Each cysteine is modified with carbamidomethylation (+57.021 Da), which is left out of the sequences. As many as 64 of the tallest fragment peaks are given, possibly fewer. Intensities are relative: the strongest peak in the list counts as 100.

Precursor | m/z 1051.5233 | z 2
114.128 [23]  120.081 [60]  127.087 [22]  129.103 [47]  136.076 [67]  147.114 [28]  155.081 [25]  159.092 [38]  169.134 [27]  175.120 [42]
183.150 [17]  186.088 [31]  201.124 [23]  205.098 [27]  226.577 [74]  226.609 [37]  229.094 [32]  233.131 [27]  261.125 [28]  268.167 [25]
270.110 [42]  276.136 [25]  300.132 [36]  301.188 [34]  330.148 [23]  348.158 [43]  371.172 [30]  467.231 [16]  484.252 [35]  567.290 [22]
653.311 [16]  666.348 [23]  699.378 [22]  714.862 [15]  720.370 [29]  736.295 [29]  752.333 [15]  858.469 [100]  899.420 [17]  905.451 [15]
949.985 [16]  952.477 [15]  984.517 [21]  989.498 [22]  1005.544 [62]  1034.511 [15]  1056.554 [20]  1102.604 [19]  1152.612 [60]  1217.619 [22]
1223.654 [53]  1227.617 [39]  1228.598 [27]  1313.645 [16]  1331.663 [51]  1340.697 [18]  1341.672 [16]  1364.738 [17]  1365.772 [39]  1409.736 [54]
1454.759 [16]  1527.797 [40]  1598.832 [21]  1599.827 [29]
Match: GPLENLLDHLDNPVANNAW (99%)
Elemental formula: C93H140N26O30 | Theoretical neutral mass: 2101.0229 Da | Intensity explained: 21% | Bonds covered: 11 of 18 | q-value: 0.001 | Protein match: Chlorophyll a-b binding protein 3, chloroplastic (LHCB3, Q9S7M0) | Measured neutral mass: 2101.032 Da | Termini: one end was not made by the enzyme | Order not fixed by the main ion series: G1-P2, E4-H9
Fragment matches: 127.087 [a2+], 155.081 [b2+], 159.092 [imm(W)], 205.098 [y1+], 268.167 [b3+], 276.136 [y2+], 714.862 [b13++], 905.451 [b17-NH3++], 989.498 [b9+], 1102.604 [b10+], 1217.619 [b11+], 1313.645 [b12-H2O+], 1331.663 [b12+], 1527.797 [b14+], 1598.832 [b15+], 1599.827 [b15+ 13C]

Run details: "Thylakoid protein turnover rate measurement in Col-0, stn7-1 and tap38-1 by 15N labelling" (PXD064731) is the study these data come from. The sample analysed here came from Arabidopsis thaliana. Sample details: strain: Col-0; genotype: wild type; treatment: 15N metabolic labelling. Enzyme: trypsin. Spectra from Orbitrap Exploris 240, fragmentation method HCD.